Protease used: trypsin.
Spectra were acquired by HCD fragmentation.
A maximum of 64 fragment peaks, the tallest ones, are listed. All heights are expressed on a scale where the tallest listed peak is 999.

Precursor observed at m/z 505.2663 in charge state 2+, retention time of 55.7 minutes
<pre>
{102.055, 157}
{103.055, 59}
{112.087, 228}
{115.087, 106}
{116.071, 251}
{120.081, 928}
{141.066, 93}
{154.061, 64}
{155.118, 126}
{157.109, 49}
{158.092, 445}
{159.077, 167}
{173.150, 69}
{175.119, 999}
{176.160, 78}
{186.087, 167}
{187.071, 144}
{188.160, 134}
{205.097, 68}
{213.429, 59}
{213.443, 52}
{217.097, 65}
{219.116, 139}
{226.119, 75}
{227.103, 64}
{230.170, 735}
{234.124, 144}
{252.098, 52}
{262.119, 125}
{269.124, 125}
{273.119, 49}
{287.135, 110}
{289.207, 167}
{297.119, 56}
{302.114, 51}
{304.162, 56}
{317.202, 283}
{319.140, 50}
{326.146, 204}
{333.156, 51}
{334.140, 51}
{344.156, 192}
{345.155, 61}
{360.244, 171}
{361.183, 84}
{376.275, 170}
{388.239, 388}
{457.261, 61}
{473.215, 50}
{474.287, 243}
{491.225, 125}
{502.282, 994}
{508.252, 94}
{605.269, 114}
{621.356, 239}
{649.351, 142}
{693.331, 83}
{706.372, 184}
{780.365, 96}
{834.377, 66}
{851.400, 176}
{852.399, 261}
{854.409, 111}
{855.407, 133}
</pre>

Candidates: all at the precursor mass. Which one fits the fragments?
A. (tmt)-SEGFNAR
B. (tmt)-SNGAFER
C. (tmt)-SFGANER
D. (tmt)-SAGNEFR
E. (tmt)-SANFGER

Candidate E. Per candidate, the matched b and y ions number 3 for A, 5 for B, 5 for C, 4 for D and 10 for E.

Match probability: 99%
Identified fragments: 175.119 [y1]; 502.282 [b3]; 120.081 [immonium F]; 230.170 [tag ion]; 158.092 [y1-NH3]; 388.239 [b2]; 317.202 [b1]; 474.287 [a3]; 621.356 [a4]; 112.087 [immonium R-NH3]; 344.156 [y3-NH3]; 706.372 [b5]; 360.244 [a2]; 289.207 [a1]; 186.087 [AN internal]; 159.077 [GE-CO internal]; 102.055 [immonium E]; 234.124 [NF-CO internal]; 187.071 [GE internal]; 649.351 [b4]; 491.225 [y4-NH3]; 262.119 [NF internal]; 605.269 [y5-NH3]; 287.135 [y2-NH3]; 508.252 [y4]; 361.183 [y3]; 693.331 [y6]; 205.097 [FG internal]; 304.162 [y2]; 334.140 [FGE internal]; 333.156 [ANF internal]; 319.140 [NFG internal]; 157.109 [y1-H2O]